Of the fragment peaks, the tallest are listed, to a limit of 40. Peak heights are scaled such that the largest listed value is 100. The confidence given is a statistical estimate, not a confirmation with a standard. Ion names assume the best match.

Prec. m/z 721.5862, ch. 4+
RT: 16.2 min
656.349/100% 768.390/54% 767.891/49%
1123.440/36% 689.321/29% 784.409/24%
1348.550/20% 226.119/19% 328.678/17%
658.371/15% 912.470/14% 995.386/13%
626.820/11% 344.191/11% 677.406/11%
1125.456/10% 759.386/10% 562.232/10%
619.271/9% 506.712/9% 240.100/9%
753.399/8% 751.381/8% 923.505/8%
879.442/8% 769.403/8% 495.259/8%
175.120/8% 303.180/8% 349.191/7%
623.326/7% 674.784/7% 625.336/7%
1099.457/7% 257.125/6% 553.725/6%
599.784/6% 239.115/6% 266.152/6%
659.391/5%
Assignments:
- 656.35: y5
- 768.39: y13(2+) iso1
- 767.89: y13(2+)
- 1123.44: b11
- 689.32: y24(4+)
- 784.41: y6
- 1348.55: b13
- 226.12: internal QP
- 328.68: y5(2+)
- 912.47: y7
- 995.39: b10
- 759.39: y13-NH3(2+)
- 562.23: b11(2+)
- 495.26: internal PPATQ
- 175.12: y1
- 303.18: y2
- 674.78: b13(2+)
- 257.13: internal QQ
- 266.15: internal PPA
Possible sequences:
#1 AGDENGHGEQQPQPPATQQQQPQQQR isolated at M+1 (90%)
Modified residues: none | Matched intensity: 71% | From protein: Heterogeneous nuclear ribonucleoprotein U (HNRNPU, Q00839) | Protein positions: 152-177 | Observed mass: 2882.316 Da (M+1 peak) | Order not shown by the fragments: A1-G2, D3-Q10, P12-Q13, P14-Q19, P22-Q24

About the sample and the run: The origin of the sample is Homo sapiens. Conditions of this sample: run type: fraction series; strain: Jurkat; material: cell lysate; extract: ubiquitinated peptides (COFRADIC enrichment); method: Q Exactive. Fragmentation: HCD.